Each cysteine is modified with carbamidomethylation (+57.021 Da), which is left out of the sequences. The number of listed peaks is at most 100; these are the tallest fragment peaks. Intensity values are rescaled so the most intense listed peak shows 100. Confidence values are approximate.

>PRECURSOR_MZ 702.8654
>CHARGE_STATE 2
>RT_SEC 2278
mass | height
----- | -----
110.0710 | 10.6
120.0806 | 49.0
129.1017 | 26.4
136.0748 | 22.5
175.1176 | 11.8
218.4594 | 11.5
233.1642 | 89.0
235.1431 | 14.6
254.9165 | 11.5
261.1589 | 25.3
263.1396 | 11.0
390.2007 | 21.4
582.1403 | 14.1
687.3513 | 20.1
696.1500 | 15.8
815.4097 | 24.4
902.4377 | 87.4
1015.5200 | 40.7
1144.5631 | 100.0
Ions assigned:
y1	175.1176
y6	687.3513
y7	815.4097
y8	902.4377
y9	1015.5200
y10	1144.5631
b2	261.1589
b3	390.2007
a2	233.1642
Imm-F	120.0806
Candidates: {"FIELSQAQNQAR": "almost certain, 99%"}
Calculated mass: 1403.7157 Da
Cleavages seen: 6 of 11
Precursor neutral mass: 1403.716 Da
Order taken from the database: F1-I2, A7-A11

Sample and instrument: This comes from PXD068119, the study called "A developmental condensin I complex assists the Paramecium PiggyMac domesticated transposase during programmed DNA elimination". Sample source (organism): Paramecium tetraurelia. The proteins underwent trypsin digestion. Instrument = timsTOF Pro 2.